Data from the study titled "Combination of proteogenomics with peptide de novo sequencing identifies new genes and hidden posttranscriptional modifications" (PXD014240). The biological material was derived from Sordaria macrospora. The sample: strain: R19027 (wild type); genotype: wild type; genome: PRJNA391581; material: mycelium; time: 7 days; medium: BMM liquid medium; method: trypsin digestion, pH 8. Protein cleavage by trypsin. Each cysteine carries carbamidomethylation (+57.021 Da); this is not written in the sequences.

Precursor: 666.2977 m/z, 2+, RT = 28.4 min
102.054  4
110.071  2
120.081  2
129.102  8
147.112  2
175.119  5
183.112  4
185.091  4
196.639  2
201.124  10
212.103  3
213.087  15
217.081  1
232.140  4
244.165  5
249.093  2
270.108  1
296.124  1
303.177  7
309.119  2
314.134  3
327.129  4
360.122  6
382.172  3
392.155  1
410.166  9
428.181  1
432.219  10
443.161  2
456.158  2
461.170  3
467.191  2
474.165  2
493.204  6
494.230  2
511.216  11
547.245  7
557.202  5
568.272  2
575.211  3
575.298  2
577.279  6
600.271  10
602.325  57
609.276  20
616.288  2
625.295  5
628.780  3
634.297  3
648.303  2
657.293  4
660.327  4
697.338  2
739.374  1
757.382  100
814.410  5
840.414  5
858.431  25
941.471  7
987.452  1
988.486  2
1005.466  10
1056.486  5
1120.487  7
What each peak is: {"175.12": "y1+", "232.14": "y2+", "303.18": "y3+", "432.22": "y4+", "547.25": "y5+", "660.33": "y6+", "757.38": "y7+", "858.43": "y8+", "1005.47": "y9+", "1120.49": "y10+", "609.28": "y11++", "212.10": "b3+", "327.13": "b4+", "474.17": "b5+", "575.21": "b6+", "739.37": "y7-H2O+", "840.41": "y8-H2O+", "941.47": "y9-CH4SO+", "987.45": "y9-H2O+", "494.23": "y9-H2O++", "577.28": "y11-CH4SO++", "600.27": "y11-H2O++", "628.78": "y12-H2O++", "309.12": "b4-H2O+", "410.17": "b5-CH4SO+", "456.16": "b5-H2O+", "511.22": "b6-CH4SO+", "557.20": "b6-H2O+", "634.30": "p-CH4SO++", "657.29": "p-H2O++", "185.09": "internal-PD-CO", "213.09": "internal-PD", "270.11": "internal-GPD", "360.12": "internal-PDM[Oxidation]", "461.17": "internal-PDM[Oxidation]T", "102.05": "E immonium"}
Top candidate: GGPDM[Oxidation]TPLDEAGR (confidence 0.99)
Calculated mass: 1330.5823 Da
Precursor mass error: -1.1 ppm
Explained intensity: 69%
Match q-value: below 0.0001
Protein: Uncharacterized protein (SMACR_03236, A0A8S9A1E8)
Location: 145-157
Taxon: Sordaria macrospora
Observed mass: 1330.581 Da
Residues the ladder does not order: none